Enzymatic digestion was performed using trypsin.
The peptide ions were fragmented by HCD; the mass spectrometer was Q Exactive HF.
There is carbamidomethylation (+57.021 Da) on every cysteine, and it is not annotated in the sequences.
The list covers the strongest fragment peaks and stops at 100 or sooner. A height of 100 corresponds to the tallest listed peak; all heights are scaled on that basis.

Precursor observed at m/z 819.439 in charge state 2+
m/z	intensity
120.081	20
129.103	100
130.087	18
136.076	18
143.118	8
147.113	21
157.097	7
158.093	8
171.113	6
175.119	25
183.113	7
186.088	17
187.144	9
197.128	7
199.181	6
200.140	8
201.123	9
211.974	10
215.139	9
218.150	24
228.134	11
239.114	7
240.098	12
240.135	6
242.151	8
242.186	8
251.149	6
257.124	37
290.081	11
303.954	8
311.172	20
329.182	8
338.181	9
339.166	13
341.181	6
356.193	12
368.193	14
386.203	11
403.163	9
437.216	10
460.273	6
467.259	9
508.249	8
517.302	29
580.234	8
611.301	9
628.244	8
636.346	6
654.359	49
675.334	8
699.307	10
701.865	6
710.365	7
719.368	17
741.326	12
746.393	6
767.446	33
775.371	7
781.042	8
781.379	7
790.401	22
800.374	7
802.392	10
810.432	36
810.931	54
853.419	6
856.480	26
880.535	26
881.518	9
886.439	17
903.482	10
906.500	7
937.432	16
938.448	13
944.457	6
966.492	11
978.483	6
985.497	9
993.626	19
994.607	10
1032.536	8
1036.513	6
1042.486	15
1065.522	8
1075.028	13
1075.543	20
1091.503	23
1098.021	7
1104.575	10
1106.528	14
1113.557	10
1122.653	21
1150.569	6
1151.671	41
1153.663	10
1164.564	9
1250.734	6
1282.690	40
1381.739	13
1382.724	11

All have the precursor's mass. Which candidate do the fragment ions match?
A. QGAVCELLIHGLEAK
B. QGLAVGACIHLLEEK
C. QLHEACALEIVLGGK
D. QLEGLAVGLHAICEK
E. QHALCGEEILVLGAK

It is A, QGAVCELLIHGLEAK.

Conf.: 99%
What each peak is: y1 (147.113); y2 (218.150); y4 (460.273); y5 (517.302); y6 (654.359); y7 (767.446); y8 (880.535); y9 (993.626); y10 (1122.653); y11 (1282.690); y12 (1381.739); b2 (186.088); b3 (257.124); b4 (356.193); b14 2+ (746.393); y1-H2O (129.103); y1-NH3 (130.087); y2-H2O (200.140); y2-NH3 (201.123); y3-H2O (329.182); y6-H2O (636.346); b3-H2O (239.114); b3-NH3 (240.098); b4-H2O (338.181); b4-NH3 (339.166); b6-NH3 (628.244); b7-NH3 (741.326); b8-H2O (853.419); b9-H2O (966.492); b13-H2O 2+ (701.865); a2 (158.093); precursor-H2O 2+ (810.432); precursor-NH3 2+ (810.931); int AV-CO (143.118); int AV (171.113); int GAV (228.134); int IH (251.149); int CE (290.081); int CEL (403.163); int HGLE (437.216)